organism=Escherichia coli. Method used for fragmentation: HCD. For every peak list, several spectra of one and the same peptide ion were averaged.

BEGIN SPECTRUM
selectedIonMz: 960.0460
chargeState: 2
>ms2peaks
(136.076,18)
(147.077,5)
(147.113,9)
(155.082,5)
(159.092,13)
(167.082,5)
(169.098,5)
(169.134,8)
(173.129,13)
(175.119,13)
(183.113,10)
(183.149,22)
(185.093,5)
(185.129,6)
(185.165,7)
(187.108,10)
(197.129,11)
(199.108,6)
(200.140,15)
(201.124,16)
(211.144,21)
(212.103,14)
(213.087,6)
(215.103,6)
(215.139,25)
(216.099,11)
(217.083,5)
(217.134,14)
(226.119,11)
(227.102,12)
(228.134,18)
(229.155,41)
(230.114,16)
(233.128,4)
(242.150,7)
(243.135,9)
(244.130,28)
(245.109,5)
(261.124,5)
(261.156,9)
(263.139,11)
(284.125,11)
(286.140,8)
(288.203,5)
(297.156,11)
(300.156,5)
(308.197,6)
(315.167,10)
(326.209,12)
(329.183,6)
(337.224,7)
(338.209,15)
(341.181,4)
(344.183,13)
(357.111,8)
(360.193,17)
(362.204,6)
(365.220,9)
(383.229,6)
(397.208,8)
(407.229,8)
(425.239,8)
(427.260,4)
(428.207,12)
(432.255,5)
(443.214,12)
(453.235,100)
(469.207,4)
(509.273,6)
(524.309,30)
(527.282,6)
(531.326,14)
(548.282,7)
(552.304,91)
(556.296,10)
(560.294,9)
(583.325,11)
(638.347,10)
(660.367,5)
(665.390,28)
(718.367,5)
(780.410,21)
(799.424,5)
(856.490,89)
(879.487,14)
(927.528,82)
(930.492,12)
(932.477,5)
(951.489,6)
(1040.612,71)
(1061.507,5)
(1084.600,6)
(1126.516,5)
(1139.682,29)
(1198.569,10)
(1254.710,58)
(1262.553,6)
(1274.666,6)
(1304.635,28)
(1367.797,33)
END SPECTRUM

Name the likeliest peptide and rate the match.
{"Q(-17.03)ILDVLDVIAPVEVREK": 0.99}

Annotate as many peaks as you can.
147.113,y1
169.098,int. AP
185.129,int. IA
187.108,int. DV-CO
197.129,a2
215.103,int. DV
338.209,b3
397.208,int. APVE
425.239,a4
427.260,int. VLDV
432.255,y3
443.214,int. DVLD
453.235,b4
524.309,a5
531.326,y4
552.304,b5
660.367,y5
665.390,b6
780.410,b7
856.490,y7
879.487,b8
927.528,y8
1040.612,y9
1139.682,y10
1254.710,y11
1367.797,y12

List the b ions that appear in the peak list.
b3, b4, b5, b6, b7 and b8.

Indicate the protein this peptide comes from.
Uncharacterized protein YecJ (yecJ, P0AD10), residues 24 to 40.

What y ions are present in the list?
y1, y3, y4, y5, y7, y8, y9, y10, y11 and y12.

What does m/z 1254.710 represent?
m/z 1254.710: y11, the last 11 residues (DVIAPVEVREK), charge 1+.